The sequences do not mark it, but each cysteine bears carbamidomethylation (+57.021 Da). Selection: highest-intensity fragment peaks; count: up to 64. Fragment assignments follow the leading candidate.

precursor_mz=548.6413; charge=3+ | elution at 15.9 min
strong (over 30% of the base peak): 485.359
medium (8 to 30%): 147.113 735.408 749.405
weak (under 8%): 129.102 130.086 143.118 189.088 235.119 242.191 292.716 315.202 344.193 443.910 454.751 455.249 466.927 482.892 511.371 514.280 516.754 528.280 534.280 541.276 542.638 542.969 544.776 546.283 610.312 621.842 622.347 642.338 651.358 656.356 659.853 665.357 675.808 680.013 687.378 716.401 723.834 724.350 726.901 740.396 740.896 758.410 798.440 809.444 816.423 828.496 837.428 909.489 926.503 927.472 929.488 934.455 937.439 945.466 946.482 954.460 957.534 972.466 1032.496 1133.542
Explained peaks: 129.10 -> y1-H2O, 130.09 -> y1-NH3, 147.11 -> y1, 315.20 -> y3, 344.19 -> y6^2+, 511.37 -> b4, 516.75 -> y9^2+, 542.64 -> precursor-H2O^3+, 542.97 -> precursor-NH3^3+, 621.84 -> b10^2+, 622.35 -> b10^2+ 13C, 656.36 -> b11-H2O^2+, 665.36 -> b11^2+, 687.38 -> y6, 735.41 -> y13-H2O^2+, 740.40 -> b13-H2O^2+, 740.90 -> b13-NH3^2+, 749.41 -> b13^2+, 816.42 -> y7, 828.50 -> b7, 945.47 -> y8, 957.53 -> b8, 1032.50 -> y9, 1133.54 -> y10
Suggested sequence: RKLITSEEERSPAK, 0.99
Modified residues: none
Calculated mass: 1642.9002 Da
Bond coverage: 8 of 13
From protein: TP53-binding protein 1 (TP53BP1, Q12888)
Position in protein: 1668-1681
Precursor neutral mass: 1642.902 Da

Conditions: Biological source: Homo sapiens. Experimental condition: strain: U2OS; treatment: untreated; time: 0 h; extract: His10-SUMO-2 conjugate purification (denaturing). The peptides result from digestion with trypsin. Frag. method: HCD.